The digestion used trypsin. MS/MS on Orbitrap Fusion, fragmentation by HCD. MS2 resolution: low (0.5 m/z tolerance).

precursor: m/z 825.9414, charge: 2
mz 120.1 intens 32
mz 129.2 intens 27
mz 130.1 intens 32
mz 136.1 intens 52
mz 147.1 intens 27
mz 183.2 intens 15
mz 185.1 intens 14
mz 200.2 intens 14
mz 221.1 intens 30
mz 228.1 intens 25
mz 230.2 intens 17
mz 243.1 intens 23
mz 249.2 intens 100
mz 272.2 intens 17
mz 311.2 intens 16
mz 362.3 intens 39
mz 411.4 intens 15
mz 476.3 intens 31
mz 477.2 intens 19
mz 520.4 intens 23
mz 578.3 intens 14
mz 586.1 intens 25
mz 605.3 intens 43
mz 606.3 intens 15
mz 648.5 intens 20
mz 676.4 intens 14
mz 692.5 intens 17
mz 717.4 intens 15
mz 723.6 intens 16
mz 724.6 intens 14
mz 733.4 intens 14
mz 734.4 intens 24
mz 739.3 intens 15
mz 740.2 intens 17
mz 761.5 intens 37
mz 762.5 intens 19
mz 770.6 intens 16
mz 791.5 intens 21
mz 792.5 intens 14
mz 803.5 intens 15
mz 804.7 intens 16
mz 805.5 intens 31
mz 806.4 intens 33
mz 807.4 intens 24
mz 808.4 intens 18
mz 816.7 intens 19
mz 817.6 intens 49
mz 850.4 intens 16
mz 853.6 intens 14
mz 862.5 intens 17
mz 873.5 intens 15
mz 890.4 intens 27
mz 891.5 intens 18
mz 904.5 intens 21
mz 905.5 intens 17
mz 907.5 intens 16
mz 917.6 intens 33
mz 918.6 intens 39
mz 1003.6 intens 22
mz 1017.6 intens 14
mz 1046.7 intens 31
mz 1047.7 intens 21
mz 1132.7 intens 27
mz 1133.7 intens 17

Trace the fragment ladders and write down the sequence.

The uncharged mass of the precursor at m/z 825.9414 (2+) is 1649.868 Da.

y series | from C-terminus | start H2O + H+ (19.018):
y1 147.1: +128.1 = K/Q
y ion 520.4: +373.3 = unidentified residues
y ion 648.5: +128.1 = K/Q
y ion 761.5: +113.0 = L/I
y ion 917.6: +156.1 = a gap consistent with R, or G + V
y ion 1046.7: +129.1 = E
From the last y ion to the whole peptide (MH+): 604.2 = unidentified residues

b-ion series, N-terminus onward, starting at 1.007 (a proton):
b2 249.2: +248.2 = a gap consistent with F + T, or M(+15.99) + T
b3 362.3: +113.1 = L/I
b4 476.3: +114.0 = N
b5 605.3: +129.0 = E
b6 734.4: +129.1 = E
b7 791.5: +57.1 = G
b8 890.4: +98.9 = V
b9 1003.6: +113.2 = L/I

Partial sequence: (248.2 Da)LNEEGVL(K/Q)(373.3 Da)(K/Q). L is written for L/I.

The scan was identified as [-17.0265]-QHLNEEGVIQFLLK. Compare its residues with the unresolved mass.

[-17.0265]-QH accounts for the 248.2 gap (calc. 248.091).
FLL accounts for the 373.3 gap (calc. 373.237).
The whole peptide comes to 1649.878 Da, against 1649.868 measured.

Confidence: 0.99
Identified fragments: 120.1: Imm-F; 129.2: y1-H2O; 130.1: y1-NH3; 147.1: y1; 221.1: a2; 249.2: b2; 362.3: b3; 476.3: b4; 520.4: y4; 605.3: b5; 606.3: b5 13C; 648.5: y5; 717.4: b6-NH3; 734.4: b6; 761.5: y6; 762.5: y6 13C; 770.6: y13 2+; 791.5: b7; 873.5: b8-NH3; 890.4: b8; 891.5: b8 13C; 917.6: y8; 1003.6: b9; 1046.7: y9; 1047.7: y9 13C